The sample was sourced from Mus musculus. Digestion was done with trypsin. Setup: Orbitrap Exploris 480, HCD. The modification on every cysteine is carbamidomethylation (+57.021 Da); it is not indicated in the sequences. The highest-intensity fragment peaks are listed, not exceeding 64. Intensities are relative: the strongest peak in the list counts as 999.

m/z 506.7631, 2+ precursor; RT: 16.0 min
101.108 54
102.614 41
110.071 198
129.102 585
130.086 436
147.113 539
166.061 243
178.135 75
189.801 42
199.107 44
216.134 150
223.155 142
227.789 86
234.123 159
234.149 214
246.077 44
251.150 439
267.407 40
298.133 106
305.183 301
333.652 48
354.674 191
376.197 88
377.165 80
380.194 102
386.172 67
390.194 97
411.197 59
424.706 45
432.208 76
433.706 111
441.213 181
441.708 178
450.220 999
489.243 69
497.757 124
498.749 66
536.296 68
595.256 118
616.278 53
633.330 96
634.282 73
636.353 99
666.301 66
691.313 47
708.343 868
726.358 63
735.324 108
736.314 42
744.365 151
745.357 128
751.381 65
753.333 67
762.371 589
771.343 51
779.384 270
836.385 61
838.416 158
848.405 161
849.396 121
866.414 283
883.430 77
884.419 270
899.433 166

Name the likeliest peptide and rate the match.
LHERGDASK
Posterior probability: 99%
Close rivals: none close

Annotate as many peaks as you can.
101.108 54 K immonium
102.614 41 ?
110.071 198 H immonium
129.102 585 y1-H2O
130.086 436 y1-NH3
147.113 539 y1
166.061 243 ?
178.135 75 ?
189.801 42 ?
199.107 44 ?
216.134 150 y2-H2O
223.155 142 a2
227.789 86 ?
234.123 159 ?
234.149 214 y2
246.077 44 ?
251.150 439 b2
267.407 40 ?
298.133 106 ?
305.183 301 y3
333.652 48 ?
354.674 191 b6++
376.197 88 ?
377.165 80 ?
380.194 102 b3
386.172 67 ?
390.194 97 b7++
411.197 59 ?
424.706 45 b8-H2O++
432.208 76 ?
433.706 111 b8++
441.213 181 y8-H2O++
441.708 178 y8-NH3++
450.220 999 y8++
489.243 69 ?
497.757 124 p-H2O++
498.749 66 ?
536.296 68 b4
595.256 118 ?
616.278 53 ?
633.330 96 y6
634.282 73 ?
636.353 99 ?
666.301 66 ?
691.313 47 b6-NH3
708.343 868 b6
726.358 63 ?
735.324 108 ?
736.314 42 ?
744.365 151 y7-H2O
745.357 128 y7-NH3
751.381 65 a7
753.333 67 ?
762.371 589 y7
771.343 51 ?
779.384 270 b7
836.385 61 ?
838.416 158 a8
848.405 161 b8-H2O
849.396 121 b8-NH3
866.414 283 b8
883.430 77 ?
884.419 270 ?
899.433 166 y8

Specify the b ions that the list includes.
b2, b3, b4, b6, b7 and b8.

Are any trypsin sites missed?
n = 1; after R4.